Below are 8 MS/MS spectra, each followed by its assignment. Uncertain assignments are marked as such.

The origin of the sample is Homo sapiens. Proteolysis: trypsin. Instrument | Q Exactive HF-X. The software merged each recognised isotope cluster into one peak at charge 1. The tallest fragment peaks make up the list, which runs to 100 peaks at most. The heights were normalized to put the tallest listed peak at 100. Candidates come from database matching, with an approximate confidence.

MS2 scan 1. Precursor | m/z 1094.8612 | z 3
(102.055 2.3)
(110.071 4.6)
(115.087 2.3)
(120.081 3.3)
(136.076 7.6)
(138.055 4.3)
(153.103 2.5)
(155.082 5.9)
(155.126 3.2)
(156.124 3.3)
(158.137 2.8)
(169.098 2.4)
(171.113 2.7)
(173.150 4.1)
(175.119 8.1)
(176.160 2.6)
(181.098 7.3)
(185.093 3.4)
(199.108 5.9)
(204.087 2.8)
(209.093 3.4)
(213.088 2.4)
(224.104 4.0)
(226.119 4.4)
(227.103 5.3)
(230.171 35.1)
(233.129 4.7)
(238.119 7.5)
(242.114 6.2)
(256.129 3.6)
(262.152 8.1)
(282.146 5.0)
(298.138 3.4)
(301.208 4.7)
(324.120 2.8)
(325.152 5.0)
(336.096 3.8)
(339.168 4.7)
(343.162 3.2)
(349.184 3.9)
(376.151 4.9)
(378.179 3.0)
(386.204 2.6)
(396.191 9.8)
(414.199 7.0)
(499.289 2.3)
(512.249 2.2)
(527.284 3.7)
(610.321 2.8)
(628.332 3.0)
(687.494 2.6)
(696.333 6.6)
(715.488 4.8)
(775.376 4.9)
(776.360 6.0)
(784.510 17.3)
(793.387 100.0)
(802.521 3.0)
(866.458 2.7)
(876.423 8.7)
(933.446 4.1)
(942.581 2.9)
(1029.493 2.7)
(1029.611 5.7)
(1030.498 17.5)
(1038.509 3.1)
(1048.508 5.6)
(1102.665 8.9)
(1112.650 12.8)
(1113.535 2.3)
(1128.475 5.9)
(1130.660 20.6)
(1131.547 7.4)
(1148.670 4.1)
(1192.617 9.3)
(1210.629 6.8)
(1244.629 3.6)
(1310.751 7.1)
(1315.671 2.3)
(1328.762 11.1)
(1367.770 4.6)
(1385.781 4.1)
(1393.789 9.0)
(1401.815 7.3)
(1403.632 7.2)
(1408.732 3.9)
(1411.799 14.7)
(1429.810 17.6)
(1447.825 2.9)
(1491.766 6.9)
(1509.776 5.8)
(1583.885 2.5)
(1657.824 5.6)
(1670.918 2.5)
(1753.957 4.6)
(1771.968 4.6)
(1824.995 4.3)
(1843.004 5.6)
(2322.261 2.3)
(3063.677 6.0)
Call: [TMT6plex]-AGK[TMT6plex]SGT[Phospho]STPTTPGSTAITPGT[Phospho]PPSYSSR - unlikely, 20% / [TMT6plex]-AGK[TMT6plex]SGTST[Phospho]PTTPGSTAITPGT[Phospho]PPSYSSR - unlikely, 20% / [TMT6plex]-AGK[TMT6plex]SGTS[Phospho]TPTTPGSTAITPGT[Phospho]PPSYSSR - unlikely, 15% / [TMT6plex]-AGK[TMT6plex]SGTSTPTT[Phospho]PGSTAITPGT[Phospho]PPSYSSR - unlikely, 15%
Same sequence; the site is what is uncertain.
Annotated peaks, assuming the first:
793.387	y7
230.171	tag ion
1130.660	b8-98
1429.810	b11-98
1030.498	y10-98
784.510	b4-18
1328.762	b10-98
876.423	y8-98
175.119	y1
262.152	y2
136.076	immonium Y
238.119	internal TPG-18
1131.547	y11-98
181.098	internal TP-18
414.199	internal PGSTA
1210.629	b8-18
696.333	y6
242.114	internal PGS
776.360	y7-17
155.082	internal PG
199.108	internal TP
1128.475	y10
1509.776	b11-18
1029.611	b7-98
1843.004	b16-98
1657.824	y17-98
282.146	internal PPS
775.376	y7-18
715.488	b3
301.208	b1
1771.968	b15-98
933.446	y9-98
224.104	internal PGS-18
1408.732	b10-18
349.184	y3
336.096	internal PGT[Phospho]
527.284	internal PGSTAI
256.129	internal TPG
1244.629	y12-98
185.093	internal PS
343.162	internal TPGS
802.521	b4
942.581	b6-98
171.113	internal TP-28
687.494	a3
1583.885	b13-98
1670.918	b14-98
1315.671	y13-98
512.249	y4

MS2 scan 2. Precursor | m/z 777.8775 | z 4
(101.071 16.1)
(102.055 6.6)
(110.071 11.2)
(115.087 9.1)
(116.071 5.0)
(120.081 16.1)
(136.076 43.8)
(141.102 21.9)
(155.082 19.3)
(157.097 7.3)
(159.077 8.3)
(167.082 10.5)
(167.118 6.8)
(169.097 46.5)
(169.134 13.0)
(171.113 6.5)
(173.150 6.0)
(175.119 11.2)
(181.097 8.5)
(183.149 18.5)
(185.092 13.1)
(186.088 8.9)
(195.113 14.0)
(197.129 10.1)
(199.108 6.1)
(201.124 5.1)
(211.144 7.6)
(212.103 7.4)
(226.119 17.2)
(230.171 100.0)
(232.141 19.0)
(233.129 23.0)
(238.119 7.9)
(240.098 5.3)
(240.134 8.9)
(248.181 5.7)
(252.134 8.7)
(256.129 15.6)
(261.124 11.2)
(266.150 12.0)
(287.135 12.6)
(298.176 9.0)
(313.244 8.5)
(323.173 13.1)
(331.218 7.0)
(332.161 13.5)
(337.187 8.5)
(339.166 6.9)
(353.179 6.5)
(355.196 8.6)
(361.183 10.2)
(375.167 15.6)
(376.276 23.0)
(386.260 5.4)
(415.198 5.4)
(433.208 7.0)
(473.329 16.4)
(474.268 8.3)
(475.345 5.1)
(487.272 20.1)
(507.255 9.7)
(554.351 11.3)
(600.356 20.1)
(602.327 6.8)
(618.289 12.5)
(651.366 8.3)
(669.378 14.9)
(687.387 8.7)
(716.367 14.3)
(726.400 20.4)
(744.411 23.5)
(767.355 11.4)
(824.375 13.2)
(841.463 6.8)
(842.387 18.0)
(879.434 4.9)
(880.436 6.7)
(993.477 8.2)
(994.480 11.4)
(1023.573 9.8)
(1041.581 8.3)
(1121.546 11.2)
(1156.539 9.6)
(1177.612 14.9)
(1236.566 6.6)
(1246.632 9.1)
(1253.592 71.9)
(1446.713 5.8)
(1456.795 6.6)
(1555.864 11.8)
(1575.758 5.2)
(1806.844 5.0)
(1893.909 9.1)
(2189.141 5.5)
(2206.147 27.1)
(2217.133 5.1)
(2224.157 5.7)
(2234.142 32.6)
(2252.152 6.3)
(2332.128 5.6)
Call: [TMT6plex]-TS[Phospho]SISGPLSPAYTGQVPYNYNQLEGR - possible, 50% / [TMT6plex]-TSS[Phospho]ISGPLSPAYTGQVPYNYNQLEGR - possible, 45%
Same sequence; the site is what is uncertain.
Annotated peaks, assuming the first:
230.171	tag ion
1253.592	y10
136.076	immonium Y
744.411	b6-98
600.356	b4-98
487.272	b3-98
232.141	y2
842.387	b6
101.071	immonium Q
256.129	internal SPA
375.167	internal PYN
716.367	y6
332.161	internal PAY
824.375	b6-18
287.135	internal TGQ
618.289	y10-18^2
767.355	b5-18
175.119	y1
1121.546	b9-18
361.183	y3
1156.539	y9
298.176	internal PLS
687.387	b5-98
355.196	internal ISGP
181.097	y3^2
474.268	y4
1041.581	b9-98
993.477	y8
238.119	internal SPA-18
331.218	b1
433.208	internal PAYT
602.327	y5
841.463	b7-98
1236.566	y10-17
102.055	immonium E
879.434	y7

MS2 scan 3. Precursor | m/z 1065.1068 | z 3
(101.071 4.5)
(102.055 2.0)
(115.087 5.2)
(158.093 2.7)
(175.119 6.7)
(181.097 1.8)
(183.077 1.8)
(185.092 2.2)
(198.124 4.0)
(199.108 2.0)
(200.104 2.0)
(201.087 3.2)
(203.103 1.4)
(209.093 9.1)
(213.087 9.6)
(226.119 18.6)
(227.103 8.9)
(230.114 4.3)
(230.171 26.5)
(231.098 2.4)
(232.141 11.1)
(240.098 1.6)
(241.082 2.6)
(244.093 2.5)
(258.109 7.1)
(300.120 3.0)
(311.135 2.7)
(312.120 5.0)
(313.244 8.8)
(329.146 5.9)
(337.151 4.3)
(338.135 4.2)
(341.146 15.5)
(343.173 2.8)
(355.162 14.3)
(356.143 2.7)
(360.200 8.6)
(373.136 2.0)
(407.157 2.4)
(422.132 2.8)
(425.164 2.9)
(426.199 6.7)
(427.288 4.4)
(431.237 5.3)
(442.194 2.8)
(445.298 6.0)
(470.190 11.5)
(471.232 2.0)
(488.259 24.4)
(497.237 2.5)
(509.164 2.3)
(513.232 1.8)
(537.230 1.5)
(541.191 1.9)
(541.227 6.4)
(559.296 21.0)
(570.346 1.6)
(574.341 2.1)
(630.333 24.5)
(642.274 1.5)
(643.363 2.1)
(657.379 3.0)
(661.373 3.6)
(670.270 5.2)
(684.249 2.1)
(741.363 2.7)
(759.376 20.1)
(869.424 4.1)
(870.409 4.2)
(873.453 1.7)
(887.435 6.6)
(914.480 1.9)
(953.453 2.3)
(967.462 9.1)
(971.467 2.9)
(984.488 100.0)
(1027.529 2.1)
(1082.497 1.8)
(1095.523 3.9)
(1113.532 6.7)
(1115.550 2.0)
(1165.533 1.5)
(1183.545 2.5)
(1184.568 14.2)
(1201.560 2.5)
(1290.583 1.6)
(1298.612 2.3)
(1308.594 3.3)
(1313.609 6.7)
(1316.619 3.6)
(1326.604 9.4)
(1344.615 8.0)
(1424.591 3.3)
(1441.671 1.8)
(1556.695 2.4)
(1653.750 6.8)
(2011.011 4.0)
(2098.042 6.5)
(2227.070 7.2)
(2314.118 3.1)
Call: [Acetyl]-TT[Phospho]ES[Phospho]GSDSESK[TMT6plex]PDQEAEPQEAAGAQGR - unlikely, 20% / [Acetyl]-TT[Phospho]ESGS[Phospho]DSESK[TMT6plex]PDQEAEPQEAAGAQGR - unlikely, 20% / [Acetyl]-T[Phospho]TES[Phospho]GSDSESK[TMT6plex]PDQEAEPQEAAGAQGR - unlikely, 10% / [Acetyl]-TTES[Phospho]GS[Phospho]DSESK[TMT6plex]PDQEAEPQEAAGAQGR - unlikely, 10%
Same sequence; the site is what is uncertain.
Annotated peaks, assuming the first:
984.488	y10
230.171	tag ion
630.333	y7
488.259	y5
559.296	y6
759.376	y8
226.119	internal PQ
341.146	internal PDQ
355.162	internal EPQ
1184.568	y12
470.190	internal PDQE
232.141	y2
213.087	internal PD
967.462	y10-17
227.103	b2-98
360.200	y3
2227.070	y19
258.109	internal QE
1653.750	y16
426.199	internal AEPQ
1113.532	y11
1313.609	y13
175.119	y1
887.435	y9
2098.042	y18
541.227	internal PDQEA
445.298	internal SK[TMT6plex]
329.146	internal QEA
431.237	y4
670.270	internal PDQEAE
101.071	immonium Q
427.288	internal SK[TMT6plex]-18
337.151	internal EPQ-18
230.114	internal QE-28
870.409	y9-17
869.424	y9-18
2011.011	y17
198.124	internal PQ-28
1095.523	y11-18
661.373	internal SESK[TMT6plex]
201.087	internal EA
2314.118	y20
657.379	internal SK[TMT6plex]PD
343.173	y3-17
311.135	internal QEA-18
741.363	y8-18
356.143	b3-98
158.093	y1-17
244.093	internal DQ
497.237	internal PQEAA
1556.695	y15
185.092	internal PD-28
574.341	internal ESK[TMT6plex]
102.055	immonium E
373.136	internal DQE
471.232	y5-17
200.104	internal AQ
183.077	internal EA-18
1441.671	y14
240.098	internal QE-18
570.346	internal K[TMT6plex]PD

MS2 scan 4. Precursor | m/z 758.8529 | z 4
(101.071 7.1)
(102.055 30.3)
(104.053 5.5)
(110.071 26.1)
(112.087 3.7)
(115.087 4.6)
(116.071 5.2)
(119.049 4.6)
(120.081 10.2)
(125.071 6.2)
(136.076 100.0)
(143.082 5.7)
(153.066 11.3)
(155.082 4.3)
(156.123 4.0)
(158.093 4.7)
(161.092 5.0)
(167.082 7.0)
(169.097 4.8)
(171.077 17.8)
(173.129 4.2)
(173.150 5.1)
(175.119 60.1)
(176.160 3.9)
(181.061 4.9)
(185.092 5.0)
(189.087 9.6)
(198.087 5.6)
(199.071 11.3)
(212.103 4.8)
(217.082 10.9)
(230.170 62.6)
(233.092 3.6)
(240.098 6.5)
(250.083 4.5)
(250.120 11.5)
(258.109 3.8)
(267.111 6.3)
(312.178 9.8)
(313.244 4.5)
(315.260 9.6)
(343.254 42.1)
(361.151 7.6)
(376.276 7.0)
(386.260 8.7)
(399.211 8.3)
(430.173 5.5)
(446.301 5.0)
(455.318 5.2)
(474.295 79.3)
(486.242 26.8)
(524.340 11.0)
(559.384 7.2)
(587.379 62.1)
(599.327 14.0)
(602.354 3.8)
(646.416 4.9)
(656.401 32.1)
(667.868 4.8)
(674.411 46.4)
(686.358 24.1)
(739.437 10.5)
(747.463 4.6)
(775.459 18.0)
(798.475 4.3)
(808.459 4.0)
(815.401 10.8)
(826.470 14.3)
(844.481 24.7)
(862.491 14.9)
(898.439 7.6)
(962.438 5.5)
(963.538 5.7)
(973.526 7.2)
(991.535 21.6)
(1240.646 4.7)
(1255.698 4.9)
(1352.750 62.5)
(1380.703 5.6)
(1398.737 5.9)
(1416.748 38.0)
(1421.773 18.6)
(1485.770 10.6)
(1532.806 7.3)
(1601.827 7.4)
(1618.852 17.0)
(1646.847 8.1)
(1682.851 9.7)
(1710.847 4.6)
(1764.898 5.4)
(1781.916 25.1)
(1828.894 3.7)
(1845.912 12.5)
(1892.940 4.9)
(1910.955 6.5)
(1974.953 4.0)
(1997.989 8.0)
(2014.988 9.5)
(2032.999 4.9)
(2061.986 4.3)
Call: [TMT6plex]-LMLSTSEYS[Phospho]QS[Phospho]PK[TMT6plex]M[Oxidation]ESLSSHR - possible, 60% / [TMT6plex]-LMLSTSEY[Phospho]SQS[Phospho]PK[TMT6plex]M[Oxidation]ESLSSHR - unlikely, 35%
Same sequence; the site is what is uncertain.
Annotated peaks, assuming the first:
136.076	immonium Y
474.295	b2
230.170	tag ion
1352.750	y10-64
587.379	b3
175.119	y1
674.411	b4
343.254	b1
1416.748	y10
656.401	b4-18
102.055	immonium E
486.242	y4
110.071	immonium H
844.481	b6-18
686.358	y6
991.535	b7
775.459	b5
171.077	internal ST-18
862.491	b6
599.327	y5
199.071	internal SE-18
217.082	internal SE
815.401	y7
1485.770	y11-98
312.178	y2
315.260	a1
189.087	internal ST
399.211	y3
898.439	y8-64
973.526	b7-18
559.384	a3
101.071	immonium Q
1398.737	y10-18
963.538	a7
104.053	immonium M
962.438	y8
455.318	internal PK[TMT6plex]
446.301	a2
161.092	internal ST-28
646.416	a4
1255.698	y9-64
158.093	y1-17
747.463	a5
602.354	internal PK[TMT6plex]M[Oxidation]
112.087	immonium R-17

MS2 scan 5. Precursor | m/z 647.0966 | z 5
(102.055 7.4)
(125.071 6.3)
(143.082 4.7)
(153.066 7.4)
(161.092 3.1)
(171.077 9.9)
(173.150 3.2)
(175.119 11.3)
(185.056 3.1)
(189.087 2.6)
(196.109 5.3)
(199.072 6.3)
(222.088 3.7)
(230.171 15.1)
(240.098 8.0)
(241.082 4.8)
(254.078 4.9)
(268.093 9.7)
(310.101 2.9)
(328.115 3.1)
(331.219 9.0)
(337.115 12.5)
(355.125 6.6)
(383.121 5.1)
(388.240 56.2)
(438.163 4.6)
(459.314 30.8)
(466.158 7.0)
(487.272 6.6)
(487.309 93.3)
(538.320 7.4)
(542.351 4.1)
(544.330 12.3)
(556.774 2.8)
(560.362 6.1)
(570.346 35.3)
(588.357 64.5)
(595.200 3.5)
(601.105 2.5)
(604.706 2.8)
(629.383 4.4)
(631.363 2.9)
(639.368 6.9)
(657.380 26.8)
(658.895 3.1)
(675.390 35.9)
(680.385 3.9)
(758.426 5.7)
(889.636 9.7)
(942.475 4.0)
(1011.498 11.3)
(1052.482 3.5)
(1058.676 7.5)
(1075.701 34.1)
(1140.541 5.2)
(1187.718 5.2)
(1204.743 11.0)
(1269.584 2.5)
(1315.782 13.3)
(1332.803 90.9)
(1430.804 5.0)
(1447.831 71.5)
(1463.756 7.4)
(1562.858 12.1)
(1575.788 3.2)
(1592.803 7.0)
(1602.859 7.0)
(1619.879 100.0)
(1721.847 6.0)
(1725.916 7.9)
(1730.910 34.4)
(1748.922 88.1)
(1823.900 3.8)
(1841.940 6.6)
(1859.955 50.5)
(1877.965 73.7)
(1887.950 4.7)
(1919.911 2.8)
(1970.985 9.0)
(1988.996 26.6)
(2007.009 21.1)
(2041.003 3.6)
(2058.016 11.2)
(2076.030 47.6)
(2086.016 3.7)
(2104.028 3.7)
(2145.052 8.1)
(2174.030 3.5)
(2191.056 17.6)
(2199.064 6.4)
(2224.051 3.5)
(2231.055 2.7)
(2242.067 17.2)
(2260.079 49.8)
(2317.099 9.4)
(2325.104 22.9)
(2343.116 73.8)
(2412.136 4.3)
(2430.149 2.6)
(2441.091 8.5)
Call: [TMT6plex]-TGVTSTS[Phospho]DS[Phospho]EEEGDDQEGEK[TMT6plex]K[TMT6plex]R - likely, 75% / [TMT6plex]-TGVTST[Phospho]SDS[Phospho]EEEGDDQEGEK[TMT6plex]K[TMT6plex]R - unlikely, 20%
Same sequence; the site is what is uncertain.
Annotated peaks, assuming the first:
1619.879	y10
487.309	b3
1332.803	y7
1748.922	y11
1877.965	y12
1447.831	y8
588.357	b4
388.240	b2
1859.955	y12-18
2076.030	y14-98
675.390	b5
570.346	b4-18
1730.910	y11-18
1075.701	y5
459.314	a3
657.380	b5-18
1988.996	y13-18
2007.009	y13
2191.056	y15-98
230.171	tag ion
1315.782	y7-17
544.330	internal GEK[TMT6plex]
1562.858	y9
175.119	y1
1204.743	y6
171.077	internal TS-18
889.636	y3
331.219	b1
1058.676	y5-17
102.055	immonium E
1602.859	y10-17
560.362	a4
758.426	b6-18
1187.718	y6-17
1430.804	y8-17
161.092	internal TS-28
189.087	internal TS

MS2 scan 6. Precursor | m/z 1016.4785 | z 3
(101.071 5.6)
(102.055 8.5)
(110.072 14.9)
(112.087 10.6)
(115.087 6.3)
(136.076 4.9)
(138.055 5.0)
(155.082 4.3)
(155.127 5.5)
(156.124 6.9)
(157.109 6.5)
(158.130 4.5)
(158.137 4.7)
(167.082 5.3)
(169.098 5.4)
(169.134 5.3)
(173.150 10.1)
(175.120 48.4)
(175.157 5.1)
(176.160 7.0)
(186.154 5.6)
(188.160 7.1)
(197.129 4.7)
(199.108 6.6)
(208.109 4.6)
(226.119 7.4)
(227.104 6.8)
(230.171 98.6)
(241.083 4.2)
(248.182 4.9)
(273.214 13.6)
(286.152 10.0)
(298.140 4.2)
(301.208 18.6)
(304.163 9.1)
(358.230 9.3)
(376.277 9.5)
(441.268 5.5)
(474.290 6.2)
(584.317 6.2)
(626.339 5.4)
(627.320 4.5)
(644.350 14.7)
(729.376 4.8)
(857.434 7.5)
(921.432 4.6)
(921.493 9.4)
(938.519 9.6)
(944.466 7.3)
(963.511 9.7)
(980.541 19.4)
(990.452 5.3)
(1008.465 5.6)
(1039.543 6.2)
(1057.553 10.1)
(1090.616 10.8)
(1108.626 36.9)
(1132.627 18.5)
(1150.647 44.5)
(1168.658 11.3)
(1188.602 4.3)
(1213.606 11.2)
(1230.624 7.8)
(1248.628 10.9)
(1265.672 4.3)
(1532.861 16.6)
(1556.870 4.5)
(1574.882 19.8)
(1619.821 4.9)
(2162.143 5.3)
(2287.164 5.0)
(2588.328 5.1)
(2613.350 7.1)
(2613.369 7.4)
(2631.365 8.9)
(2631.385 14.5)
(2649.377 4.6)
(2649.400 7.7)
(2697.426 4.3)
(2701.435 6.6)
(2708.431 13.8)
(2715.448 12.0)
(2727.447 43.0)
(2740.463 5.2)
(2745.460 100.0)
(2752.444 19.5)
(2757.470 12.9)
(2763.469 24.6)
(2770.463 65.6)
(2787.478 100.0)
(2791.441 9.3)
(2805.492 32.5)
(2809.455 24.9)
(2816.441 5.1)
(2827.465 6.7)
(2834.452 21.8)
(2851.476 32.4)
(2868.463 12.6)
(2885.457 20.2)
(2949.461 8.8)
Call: [TMT6plex]-AGM[Oxidation]SSNQSISS[Phospho]PVLDAVPRT[Phospho]PSRER - likely, 70% / [TMT6plex]-AGM[Oxidation]SSNQSIS[Phospho]SPVLDAVPRT[Phospho]PSRER - unlikely, 15%
Same sequence; the site is what is uncertain.
Annotated peaks, assuming the first:
230.171	tag ion
175.120	y1
1150.647	y10-98
1574.882	y14-98
980.541	y8-98
301.208	b1
644.350	y5
273.214	a1
1248.628	y10
112.087	immonium R-17
1057.553	b9-64
286.152	y2-18
358.230	b2
304.163	y2
102.055	immonium E
1230.624	y10-18
857.434	b7-64
944.466	b8-64
157.109	y1-18
1008.465	b8
101.071	immonium Q
441.268	b3-64
626.339	y5-18
990.452	b8-18
729.376	b6-64
921.432	b7
627.320	y5-17
1265.672	y11-98

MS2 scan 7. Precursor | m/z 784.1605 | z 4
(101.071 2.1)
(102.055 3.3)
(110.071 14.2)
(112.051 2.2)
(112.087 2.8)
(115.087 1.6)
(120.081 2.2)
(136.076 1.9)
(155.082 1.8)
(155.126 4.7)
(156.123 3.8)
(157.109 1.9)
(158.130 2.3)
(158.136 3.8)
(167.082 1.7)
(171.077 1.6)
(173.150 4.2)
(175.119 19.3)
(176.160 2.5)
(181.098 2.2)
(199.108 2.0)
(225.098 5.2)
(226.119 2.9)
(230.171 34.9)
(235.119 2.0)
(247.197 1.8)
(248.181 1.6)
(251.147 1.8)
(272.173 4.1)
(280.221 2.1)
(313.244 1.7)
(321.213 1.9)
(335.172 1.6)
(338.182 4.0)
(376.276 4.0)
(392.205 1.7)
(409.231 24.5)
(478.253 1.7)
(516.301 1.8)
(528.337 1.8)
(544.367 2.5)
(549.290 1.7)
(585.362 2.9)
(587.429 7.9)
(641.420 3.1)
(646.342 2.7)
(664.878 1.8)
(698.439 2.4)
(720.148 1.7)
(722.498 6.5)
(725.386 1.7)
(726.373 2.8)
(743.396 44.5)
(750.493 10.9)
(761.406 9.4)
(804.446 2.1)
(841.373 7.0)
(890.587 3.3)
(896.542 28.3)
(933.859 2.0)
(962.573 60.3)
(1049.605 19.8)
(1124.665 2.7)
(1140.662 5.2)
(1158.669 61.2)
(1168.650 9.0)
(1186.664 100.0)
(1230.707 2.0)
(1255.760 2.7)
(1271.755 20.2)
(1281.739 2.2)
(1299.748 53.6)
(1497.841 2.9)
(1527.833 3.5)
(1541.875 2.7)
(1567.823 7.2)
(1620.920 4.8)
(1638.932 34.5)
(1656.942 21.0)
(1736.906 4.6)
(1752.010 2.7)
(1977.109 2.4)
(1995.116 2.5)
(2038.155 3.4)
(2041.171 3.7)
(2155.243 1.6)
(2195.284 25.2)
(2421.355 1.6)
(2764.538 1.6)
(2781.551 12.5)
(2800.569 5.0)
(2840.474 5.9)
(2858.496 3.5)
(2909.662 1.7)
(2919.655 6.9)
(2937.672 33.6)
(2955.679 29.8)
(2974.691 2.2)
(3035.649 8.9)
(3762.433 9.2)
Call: [TMT6plex]-K[TMT6plex]YPDSHLPTLGSK[TMT6plex]T[Phospho]PPAS[Phospho]PHR - probable, 90% / [TMT6plex]-K[TMT6plex]YPDSHLPTLGS[Phospho]K[TMT6plex]TPPAS[Phospho]PHR - unlikely, 10%
Same sequence; the site is what is uncertain.
Annotated peaks, assuming the first:
1186.664	b6
1158.669	a6
962.573	b4
1299.748	b7
743.396	y7-98
230.171	tag ion
2195.284	b14-98
409.231	y3
1271.755	a7
1049.605	b5
175.119	y1
110.071	immonium H
750.493	b2
1168.650	b6-18
587.429	b1
841.373	y7
722.498	a2
225.098	internal SH
1736.906	y14-98
338.182	internal SHL
1497.841	b9
112.087	immonium R-17
646.342	y6-98
1281.739	b7-18
181.098	internal PT-18
1230.707	b17-98^2
235.119	internal PH
199.108	internal PT
136.076	immonium Y
157.109	y1-18
516.301	b5-18^2
478.253	y4-98
392.205	y3-17
549.290	y5-98

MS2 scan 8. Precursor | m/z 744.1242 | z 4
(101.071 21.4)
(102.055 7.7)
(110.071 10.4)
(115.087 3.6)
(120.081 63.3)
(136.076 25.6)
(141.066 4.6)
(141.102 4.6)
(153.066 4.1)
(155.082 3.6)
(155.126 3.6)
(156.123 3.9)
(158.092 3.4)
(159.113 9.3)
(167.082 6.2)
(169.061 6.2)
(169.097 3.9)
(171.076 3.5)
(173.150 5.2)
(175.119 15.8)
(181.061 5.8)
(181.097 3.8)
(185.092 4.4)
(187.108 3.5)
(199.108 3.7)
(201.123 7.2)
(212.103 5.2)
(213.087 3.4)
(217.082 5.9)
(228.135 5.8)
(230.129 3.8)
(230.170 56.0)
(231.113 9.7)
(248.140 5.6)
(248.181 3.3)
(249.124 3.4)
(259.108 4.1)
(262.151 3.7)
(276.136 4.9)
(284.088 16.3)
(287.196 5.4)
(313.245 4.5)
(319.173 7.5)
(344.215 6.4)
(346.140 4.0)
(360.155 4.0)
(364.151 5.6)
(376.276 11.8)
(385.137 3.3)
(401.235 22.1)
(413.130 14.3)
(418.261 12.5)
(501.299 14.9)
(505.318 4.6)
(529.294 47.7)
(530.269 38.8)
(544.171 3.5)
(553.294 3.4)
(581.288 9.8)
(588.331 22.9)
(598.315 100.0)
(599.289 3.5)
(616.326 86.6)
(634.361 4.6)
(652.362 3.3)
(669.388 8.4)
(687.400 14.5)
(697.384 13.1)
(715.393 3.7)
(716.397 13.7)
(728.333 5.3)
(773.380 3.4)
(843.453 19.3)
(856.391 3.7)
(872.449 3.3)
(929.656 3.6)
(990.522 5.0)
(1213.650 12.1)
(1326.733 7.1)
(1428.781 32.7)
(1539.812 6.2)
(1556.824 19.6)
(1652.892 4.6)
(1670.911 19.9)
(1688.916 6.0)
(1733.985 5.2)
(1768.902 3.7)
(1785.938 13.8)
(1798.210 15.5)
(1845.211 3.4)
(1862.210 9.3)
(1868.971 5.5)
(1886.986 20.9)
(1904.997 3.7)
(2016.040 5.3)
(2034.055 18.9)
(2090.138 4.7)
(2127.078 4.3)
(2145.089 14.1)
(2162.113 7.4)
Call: [TMT6plex]-GGGQSVQFTDIETLK[TMT6plex]QES[Phospho]PNGSR - confident, 99%
Annotated peaks:
598.315	b5-18
616.326	b5
120.081	immonium F
230.170	tag ion
529.294	b4
530.269	y5
588.331	a5
401.235	b3
101.071	immonium Q
1556.824	y12-98
843.453	b7
175.119	y1
501.299	a4
687.400	a6
697.384	b6-18
1213.650	y9-98
231.113	internal FT-18
159.113	internal SV-28
102.055	immonium E
319.173	y3
1326.733	y10-98
344.215	b2
217.082	internal TD
228.135	internal VQ
248.140	internal QF-28
364.151	internal FTD
728.333	y7-98
212.103	internal PN
990.522	b8
276.136	internal QF
346.140	internal FTD-18
169.097	internal SV-18
262.151	y2
715.393	b6
856.391	y8-98
187.108	internal SV
158.092	y1-17
249.124	internal FT